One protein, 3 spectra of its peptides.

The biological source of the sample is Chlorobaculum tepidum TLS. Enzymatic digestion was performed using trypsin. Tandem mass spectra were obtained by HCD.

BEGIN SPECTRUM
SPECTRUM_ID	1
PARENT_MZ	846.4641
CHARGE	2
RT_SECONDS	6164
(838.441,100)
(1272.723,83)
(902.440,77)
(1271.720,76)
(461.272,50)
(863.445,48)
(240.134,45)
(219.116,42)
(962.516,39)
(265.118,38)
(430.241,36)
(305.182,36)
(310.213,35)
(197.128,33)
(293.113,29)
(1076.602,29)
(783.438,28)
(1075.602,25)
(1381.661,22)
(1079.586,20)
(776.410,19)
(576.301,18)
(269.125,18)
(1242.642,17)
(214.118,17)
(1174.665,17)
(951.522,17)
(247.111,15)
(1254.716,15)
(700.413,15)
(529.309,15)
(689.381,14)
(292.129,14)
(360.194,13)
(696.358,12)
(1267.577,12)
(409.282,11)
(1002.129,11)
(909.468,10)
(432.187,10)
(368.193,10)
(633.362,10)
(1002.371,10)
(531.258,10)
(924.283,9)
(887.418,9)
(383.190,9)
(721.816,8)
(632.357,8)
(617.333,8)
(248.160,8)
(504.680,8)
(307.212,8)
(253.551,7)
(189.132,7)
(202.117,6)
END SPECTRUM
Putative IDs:
  YEKPVLVSSIDGVGTK (confidence 99%)
Fragment assignments: y13 M+1 = 1272.72; y13 = 1271.72; y5 = 461.27; y9 = 863.45; y10 = 962.52; a2 = 265.12; y3 = 305.18; int PVL = 310.21; b2 = 293.11; y11 M+1 = 1076.60; y11 = 1075.60; y8 = 776.41; y6 = 576.30; int GVG = 214.12; y12 = 1174.67; y14^2 = 700.41; y7 = 689.38; int PVLV = 409.28; b5 = 617.33; y2 = 248.16

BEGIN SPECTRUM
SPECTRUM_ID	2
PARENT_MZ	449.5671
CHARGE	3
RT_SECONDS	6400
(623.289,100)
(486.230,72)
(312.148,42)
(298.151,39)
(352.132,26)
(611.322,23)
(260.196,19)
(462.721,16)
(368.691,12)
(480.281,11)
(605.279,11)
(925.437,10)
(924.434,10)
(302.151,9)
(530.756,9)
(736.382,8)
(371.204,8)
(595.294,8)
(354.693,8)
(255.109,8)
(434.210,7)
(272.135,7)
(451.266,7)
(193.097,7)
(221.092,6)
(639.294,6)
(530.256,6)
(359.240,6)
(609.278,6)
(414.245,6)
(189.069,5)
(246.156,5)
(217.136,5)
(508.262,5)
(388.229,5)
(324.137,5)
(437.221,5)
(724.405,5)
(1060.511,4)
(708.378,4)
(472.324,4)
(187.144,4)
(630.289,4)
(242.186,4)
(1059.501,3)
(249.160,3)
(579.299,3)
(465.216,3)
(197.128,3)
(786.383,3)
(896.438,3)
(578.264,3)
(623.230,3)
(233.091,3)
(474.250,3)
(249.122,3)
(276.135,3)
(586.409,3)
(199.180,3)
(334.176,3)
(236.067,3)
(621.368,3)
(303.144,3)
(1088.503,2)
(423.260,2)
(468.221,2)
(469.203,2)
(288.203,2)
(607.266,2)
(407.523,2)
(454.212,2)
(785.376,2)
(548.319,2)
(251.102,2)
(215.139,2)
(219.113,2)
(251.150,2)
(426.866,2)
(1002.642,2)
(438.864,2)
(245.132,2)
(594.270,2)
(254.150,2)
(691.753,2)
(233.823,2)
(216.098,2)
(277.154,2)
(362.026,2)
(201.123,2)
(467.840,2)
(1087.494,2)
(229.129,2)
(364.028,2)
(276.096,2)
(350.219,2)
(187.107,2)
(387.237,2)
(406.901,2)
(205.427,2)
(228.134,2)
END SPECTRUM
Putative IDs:
  DRVDHIMGYLK (confidence 99%)
Fragment assignments: b5 = 623.29; b4 = 486.23; b5^2 = 312.15; int MGY = 352.13; y5 = 611.32; y2 = 260.20; b8^2 = 462.72; b6^2 = 368.69; y4 = 480.28; b5-H2O = 605.28; b8 M+1 = 925.44; b8 = 924.43; int IMG = 302.15; b3 = 371.20; a5 = 595.29; b2-NH3 = 255.11; b7^2 = 434.21; b2 = 272.14; int GY-CO = 193.10; int GY = 221.09; int MG = 189.07; int IM-CO = 217.14; int RVDH = 508.26; y6 = 724.41; a9 M+1 = 1060.51; y2-H2O = 242.19; a9 = 1059.50; int YL-CO = 249.16; int IMGY = 465.22; a8 = 896.44; int GYL = 334.18; b5-H2O^2 = 303.14; y3 = 423.26; b4-H2O = 468.22; b4-NH3 = 469.20; b8-NH3^2 = 454.21; int HI = 251.15; int IM = 245.13; int YL = 277.15; b9 = 1087.49

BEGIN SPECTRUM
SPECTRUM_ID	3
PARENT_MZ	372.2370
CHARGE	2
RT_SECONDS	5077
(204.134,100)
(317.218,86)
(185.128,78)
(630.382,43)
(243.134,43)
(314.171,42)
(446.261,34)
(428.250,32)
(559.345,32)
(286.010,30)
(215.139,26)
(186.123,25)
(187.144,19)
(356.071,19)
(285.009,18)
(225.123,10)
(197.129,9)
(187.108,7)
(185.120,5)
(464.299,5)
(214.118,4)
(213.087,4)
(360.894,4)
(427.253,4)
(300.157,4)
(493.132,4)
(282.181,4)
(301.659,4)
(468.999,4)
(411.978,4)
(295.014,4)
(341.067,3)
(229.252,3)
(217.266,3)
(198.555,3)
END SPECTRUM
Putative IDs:
  IAIELGK (confidence 99%)
Fragment assignments: y2 = 204.13; y3 = 317.22; b2 = 185.13; y6 = 630.38; int IE = 243.13; int AIE = 314.17; y4 = 446.26; y4-H2O = 428.25; y5 = 559.35; int IE-CO = 215.14; y2-H2O = 186.12; int IE-H2O = 225.12; y2-NH3 = 187.11; b4 = 427.25; int ELG = 300.16

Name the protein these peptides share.
Phosphoribosylformylglycinamidine cyclo-ligase (purM, Q8KG74).

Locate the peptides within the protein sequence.
YEKPVLVSSIDGVGTK (50-65), IAIELGK (68-74), DRVDHIMGYLK (304-314).

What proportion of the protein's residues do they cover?
Covered: 34 of 329 residues = 10%.